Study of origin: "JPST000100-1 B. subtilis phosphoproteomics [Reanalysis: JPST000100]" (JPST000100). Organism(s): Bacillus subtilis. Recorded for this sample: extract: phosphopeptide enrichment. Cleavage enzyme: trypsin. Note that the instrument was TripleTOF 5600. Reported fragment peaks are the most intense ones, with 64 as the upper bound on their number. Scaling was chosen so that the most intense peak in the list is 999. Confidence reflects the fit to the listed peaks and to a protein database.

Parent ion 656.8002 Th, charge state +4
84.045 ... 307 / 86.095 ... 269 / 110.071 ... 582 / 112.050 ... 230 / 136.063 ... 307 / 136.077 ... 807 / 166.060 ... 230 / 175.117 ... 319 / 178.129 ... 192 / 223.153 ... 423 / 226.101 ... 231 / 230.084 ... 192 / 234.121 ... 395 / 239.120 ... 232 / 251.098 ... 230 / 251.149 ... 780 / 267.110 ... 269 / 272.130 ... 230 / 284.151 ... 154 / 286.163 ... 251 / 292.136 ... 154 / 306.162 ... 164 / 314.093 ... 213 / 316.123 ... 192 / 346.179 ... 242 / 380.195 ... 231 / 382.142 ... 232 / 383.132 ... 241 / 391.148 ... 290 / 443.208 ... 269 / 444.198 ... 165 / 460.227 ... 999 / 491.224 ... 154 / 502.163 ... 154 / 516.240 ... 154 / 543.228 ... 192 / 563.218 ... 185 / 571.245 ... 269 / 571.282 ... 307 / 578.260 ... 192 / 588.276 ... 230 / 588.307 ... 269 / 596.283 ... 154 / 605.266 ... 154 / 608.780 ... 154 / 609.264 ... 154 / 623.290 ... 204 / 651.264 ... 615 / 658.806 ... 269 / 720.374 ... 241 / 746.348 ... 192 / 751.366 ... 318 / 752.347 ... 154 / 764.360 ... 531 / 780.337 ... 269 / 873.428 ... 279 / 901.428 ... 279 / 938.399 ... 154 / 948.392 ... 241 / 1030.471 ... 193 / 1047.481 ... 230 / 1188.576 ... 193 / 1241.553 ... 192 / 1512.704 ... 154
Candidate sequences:
1. LHEDTPAHEWVITNDDYQNGNR	90%
Mods: none
Molecular formula: C112H162N34O40
Calculated mass: 2623.1688 Da
Backbone bonds with an ion: 10 of 21
Species: Bacillus subtilis
Measured neutral mass: 2623.172 Da
Residues the ladder does not order: L1-H2, D4-A7, V11-Y17, G20-N21
Identified fragments: 460.23 [y_4+]; 136.08 [imm. Y]; 251.15 [b_2+]; 110.07 [imm. H]; 764.36 [b_7+]; 223.15 [a_2+]; 175.12 [y_1+]; 84.05 [imm. E-H2O]; 873.43 [a_8+]; 901.43 [b_8+]; 86.10 [imm. L/I]; 443.21 [y_4-NH3+]; 346.18 [y_3+]; 380.20 [b_3+]; 272.13 [y_2-NH3+]; 588.28 [y_5+]; 1030.47 [b_9+]; 578.26 [b_5-H2O+]; 746.35 [b_7-H2O+]; 608.78 [b_10++]